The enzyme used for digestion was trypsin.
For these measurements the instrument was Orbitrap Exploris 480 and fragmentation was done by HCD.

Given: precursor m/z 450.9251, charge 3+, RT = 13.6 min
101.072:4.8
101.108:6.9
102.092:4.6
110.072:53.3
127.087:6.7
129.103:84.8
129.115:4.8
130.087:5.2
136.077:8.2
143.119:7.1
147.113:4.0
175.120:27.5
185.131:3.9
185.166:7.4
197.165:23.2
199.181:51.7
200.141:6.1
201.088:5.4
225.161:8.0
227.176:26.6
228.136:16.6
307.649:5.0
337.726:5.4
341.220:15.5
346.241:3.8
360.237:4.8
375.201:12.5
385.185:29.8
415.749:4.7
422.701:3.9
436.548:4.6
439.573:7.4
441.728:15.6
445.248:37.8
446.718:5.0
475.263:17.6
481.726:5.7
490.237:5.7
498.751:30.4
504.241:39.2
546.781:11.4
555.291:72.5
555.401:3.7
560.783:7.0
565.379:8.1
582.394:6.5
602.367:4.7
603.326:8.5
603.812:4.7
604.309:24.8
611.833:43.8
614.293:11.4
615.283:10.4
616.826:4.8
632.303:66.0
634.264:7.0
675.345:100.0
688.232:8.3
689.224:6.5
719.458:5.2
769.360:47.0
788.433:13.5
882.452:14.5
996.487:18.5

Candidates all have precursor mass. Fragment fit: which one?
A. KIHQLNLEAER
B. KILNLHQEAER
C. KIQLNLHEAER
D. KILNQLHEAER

B; KILNLHQEAER.

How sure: secure
Matched peaks: {"555.291": "y9^2", "632.303": "y5", "110.072": "Imm-H", "199.181": "int. IL-CO", "769.360": "y6", "611.833": "y10^2", "504.241": "y4", "445.248": "precursor-NH3^3", "498.751": "y8^2", "385.185": "y6^2", "175.120": "y1", "227.176": "int. IL", "996.487": "y8", "228.136": "int. LN", "441.728": "y7^2", "341.220": "int. ILN", "882.452": "y7", "375.201": "y3", "614.293": "y5-H2O", "546.781": "y9-NH3^2", "615.283": "y5-NH3", "603.326": "y10-NH3^2", "565.379": "b5-NH3", "225.161": "b2-NH3", "101.108": "a1", "582.394": "b5", "200.141": "int. LN-CO", "490.237": "y8-NH3^2", "201.088": "int. EA", "719.458": "b6", "307.649": "y5-H2O^2", "129.115": "Imm-R", "360.237": "b6^2", "101.072": "Imm-Q", "415.749": "b7-NH3^2"}